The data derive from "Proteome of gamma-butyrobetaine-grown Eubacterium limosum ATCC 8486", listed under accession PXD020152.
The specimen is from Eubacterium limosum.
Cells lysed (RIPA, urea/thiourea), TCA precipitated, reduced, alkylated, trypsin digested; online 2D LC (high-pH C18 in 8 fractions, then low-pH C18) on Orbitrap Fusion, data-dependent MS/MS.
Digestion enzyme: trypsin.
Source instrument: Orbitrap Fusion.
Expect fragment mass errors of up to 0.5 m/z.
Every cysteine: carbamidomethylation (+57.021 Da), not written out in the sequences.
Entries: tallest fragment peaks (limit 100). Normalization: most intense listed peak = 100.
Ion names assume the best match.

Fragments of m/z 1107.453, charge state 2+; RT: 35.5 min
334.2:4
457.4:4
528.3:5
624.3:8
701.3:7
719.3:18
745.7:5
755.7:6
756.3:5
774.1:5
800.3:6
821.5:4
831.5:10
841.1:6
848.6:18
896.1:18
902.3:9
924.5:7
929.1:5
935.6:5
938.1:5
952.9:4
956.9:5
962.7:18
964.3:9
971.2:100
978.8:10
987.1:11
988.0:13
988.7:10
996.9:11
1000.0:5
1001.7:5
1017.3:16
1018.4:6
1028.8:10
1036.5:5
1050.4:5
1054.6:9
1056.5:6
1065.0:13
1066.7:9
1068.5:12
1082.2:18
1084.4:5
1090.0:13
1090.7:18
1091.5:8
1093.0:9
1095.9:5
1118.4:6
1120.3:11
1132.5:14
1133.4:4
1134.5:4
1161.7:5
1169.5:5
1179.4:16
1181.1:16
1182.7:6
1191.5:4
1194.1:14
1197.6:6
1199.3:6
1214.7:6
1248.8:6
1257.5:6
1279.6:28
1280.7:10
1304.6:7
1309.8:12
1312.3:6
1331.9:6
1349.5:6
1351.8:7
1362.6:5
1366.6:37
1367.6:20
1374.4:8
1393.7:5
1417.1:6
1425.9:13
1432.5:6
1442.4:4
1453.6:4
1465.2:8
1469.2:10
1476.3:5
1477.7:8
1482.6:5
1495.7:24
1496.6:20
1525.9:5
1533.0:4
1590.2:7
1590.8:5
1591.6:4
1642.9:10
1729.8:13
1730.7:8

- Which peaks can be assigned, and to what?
  624.3 -> y5; 902.3 -> y7 +FM; 1017.3 -> y8 +D; 1132.5 -> y9 +D; 1279.6 -> y10 +F; 1366.6 -> y11 +S; 1495.7 -> y12 +E; 1642.9 -> y13 +F; 1729.8 -> y14 +S; 971.2 -> y16++ +PN; 1028.8 -> y17++ +D; 719.3 -> b7; 848.6 -> b8 +E; 935.6 -> b9 +S; 1197.6 -> b11 +FD; 1590.8 -> b14 +DFM; 1349.5 -> y11-NH3; 1477.7 -> y12-H2O; 701.3 -> b7-H2O; 831.5 -> b8-NH3; 1179.4 -> b11-H2O; 1442.4 -> b13-NH3; 457.4 -> a5; 1169.5 -> a11; 1018.4 -> y8 isotope; 1133.4 -> y9 isotope; 1280.7 -> y10 isotope; 1367.6 -> y11 isotope; 1496.6 -> y12 isotope; 1730.7 -> y14 isotope

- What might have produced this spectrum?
  - TGDPNSFESFDDFMDAYQK (99%)

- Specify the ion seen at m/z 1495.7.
  m/z 1495.7: y12, the last 12 residues (ESFDDFMDAYQK), charge 1+.

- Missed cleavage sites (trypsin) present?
  None present.

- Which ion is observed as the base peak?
  The signal at m/z 971.2 corresponds to y16++, namely the last 16 residues (PNSFESFDDFMDAYQK), charge 2+.